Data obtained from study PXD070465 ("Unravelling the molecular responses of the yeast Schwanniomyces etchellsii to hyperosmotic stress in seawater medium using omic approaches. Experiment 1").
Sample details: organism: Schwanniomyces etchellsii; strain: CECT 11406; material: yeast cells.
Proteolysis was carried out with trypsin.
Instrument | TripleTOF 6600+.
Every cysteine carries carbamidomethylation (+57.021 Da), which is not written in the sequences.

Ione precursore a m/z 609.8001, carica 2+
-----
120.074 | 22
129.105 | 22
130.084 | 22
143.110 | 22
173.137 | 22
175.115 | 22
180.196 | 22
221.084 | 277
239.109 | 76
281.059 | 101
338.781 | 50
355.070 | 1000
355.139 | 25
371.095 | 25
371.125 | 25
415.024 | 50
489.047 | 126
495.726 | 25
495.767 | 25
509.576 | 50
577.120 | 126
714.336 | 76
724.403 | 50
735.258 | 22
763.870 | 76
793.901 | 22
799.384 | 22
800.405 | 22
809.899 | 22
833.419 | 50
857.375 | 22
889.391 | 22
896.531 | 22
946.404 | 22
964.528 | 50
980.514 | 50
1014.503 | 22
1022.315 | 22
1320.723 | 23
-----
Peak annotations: y7 at 833.419 | b2 +TH at 239.109 | b7 at 799.384 | y1-NH3 at 130.084
Putative peptide: THFGQVECLK 90%
Elemental formula: C53H83N15O16S
Calculated mass: 1217.5863 Da
Intensity explained: 6%
Stretches of unproven order: T1-H2, G4-E7, C8-K10